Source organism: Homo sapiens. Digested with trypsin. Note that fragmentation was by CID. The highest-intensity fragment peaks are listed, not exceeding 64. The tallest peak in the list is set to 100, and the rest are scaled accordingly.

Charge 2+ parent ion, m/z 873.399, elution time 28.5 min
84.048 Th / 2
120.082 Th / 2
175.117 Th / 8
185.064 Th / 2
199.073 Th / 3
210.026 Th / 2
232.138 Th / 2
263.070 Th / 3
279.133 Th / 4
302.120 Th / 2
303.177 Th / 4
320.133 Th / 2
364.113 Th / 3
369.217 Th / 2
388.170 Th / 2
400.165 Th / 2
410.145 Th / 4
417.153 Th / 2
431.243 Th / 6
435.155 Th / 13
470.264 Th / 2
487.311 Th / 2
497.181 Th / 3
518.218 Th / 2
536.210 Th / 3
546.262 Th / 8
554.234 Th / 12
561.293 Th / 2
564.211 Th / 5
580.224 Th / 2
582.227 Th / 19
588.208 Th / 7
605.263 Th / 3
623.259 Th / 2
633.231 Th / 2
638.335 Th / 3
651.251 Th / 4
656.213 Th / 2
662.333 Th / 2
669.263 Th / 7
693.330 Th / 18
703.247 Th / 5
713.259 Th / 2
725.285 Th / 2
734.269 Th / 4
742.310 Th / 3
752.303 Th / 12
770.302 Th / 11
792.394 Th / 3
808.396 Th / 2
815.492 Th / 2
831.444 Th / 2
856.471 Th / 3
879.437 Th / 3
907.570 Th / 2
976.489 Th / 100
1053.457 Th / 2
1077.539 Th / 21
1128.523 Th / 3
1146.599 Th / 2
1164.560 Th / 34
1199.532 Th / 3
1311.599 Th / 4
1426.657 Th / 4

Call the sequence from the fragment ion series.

The precursor has m/z 873.399 and charge 2+, which gives a neutral mass of 1744.783 Da.

y series, C-terminal end first, starting from the mass of water plus a proton (19.018):
y1 175.117: +156.099 = R
y2 303.177: +128.060 = Q
y3 431.243: +128.066 = Q
y4 546.262: +115.019 = D
y5 693.330: +147.068 = F
y6 792.394: +99.064 = V
y7 879.437: +87.043 = S
y8 976.489: +97.052 = P
y9 1077.539: +101.050 = T
y10 1164.560: +87.021 = S
y12 1426.657: +262.097 = possibly D + F, or M + M
Intact peptide (MH+) less the final y ion: 319.13 = an unresolved gap

b ions read from the N-terminal end; the starting point is a proton (1.007):
b ion 320.133: +319.126 = an unresolved gap
b ion 435.155: +115.022 = D
b ion 582.227: +147.072 = F
b ion 669.263: +87.036 = S
b ion 770.302: +101.039 = T
b ion 1053.457: +283.155 = an unresolved gap

That gives <gap 319.126>DFSTPSVFDQQR; these steps do not settle the rest.

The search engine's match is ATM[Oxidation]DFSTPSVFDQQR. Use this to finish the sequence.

319.126: ATM[Oxidation], 319.120 by calculation
Whole peptide: calculated 1744.773 Da, measured 1744.783.

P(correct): 99%
Fragment annotation: 175.117 is y1, 303.177 is y2, 431.243 is y3, 546.262 is y4, 693.330 is y5, 792.394 is y6, 879.437 is y7, 976.489 is y8, 1077.539 is y9, 1164.560 is y10, 1426.657 is y12, 320.133 is b3, 435.155 is b4, 582.227 is b5, 669.263 is b6, 770.302 is b7, 1053.457 is b10, 302.120 is b3-H2O, 564.211 is b5-H2O, 651.251 is b6-H2O, 752.303 is b7-H2O, 742.310 is a7, 263.070 is internal M[Oxidation]D, 120.082 is F immonium